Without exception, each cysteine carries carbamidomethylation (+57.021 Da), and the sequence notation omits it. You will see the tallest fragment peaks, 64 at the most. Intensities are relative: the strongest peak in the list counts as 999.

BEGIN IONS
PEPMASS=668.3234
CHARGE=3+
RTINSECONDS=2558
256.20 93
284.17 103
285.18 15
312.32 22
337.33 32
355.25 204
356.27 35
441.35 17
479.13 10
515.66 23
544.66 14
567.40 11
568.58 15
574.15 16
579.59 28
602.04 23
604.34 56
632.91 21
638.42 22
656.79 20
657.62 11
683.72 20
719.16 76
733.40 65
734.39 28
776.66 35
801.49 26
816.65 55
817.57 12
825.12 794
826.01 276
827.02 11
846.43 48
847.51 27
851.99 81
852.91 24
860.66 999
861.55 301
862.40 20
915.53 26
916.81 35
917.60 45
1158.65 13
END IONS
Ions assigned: 312.32 [y2 +HR]; 604.34 [y4 +YE]; 733.40 [y5 +E]; 602.04 [y9^2+]; 719.16 [y11^2+ +AY]; 776.66 [y12^2+ +D]; 825.12 [y13^2+ +P]; 860.66 [y14^2+ +A]; 355.25 [b3 +K(+42.01)LA]; 567.40 [b5 +PD]; 638.42 [b6 +A]; 801.49 [b7 +Y]; 915.53 [b8 +N]; 579.59 [b10^2+ +NQ]; 337.33 [b3-H2O]; 256.20 [a2]; 284.17 [b2 or b5^2+]; 356.27 [b3 13C]; 734.39 [y5 13C]
Likeliest peptide: K(+42.01)LAPDAYNNQIEYEHR
Reliability: 0.85
Not ruled out: (+42.01)-KLAPDAYNNQIEYEHR (confidence 0.10)
The doubt is over which residue is modified.
Modified residues: acetylation on K1; Error: -3.0 ppm; Share of listed intensity explained: 70%; Backbone bonds with an ion: 11 of 15; Protein: Methylcytosine dioxygenase TET2 (TET2, Q6N021); Protein positions: 1339-1354; Protein's organism: Homo sapiens; Precursor neutral mass: 2001.948 Da; Residues whose order the peaks leave open: K1-L2, N9-Q10, Y13-E14, H15-R16

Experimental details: The protease here was trypsin. Fragmentation by CID; spectra measured on LTQ Orbitrap Elite. Fragment masses are of low resolution, good to about 0.5 m/z.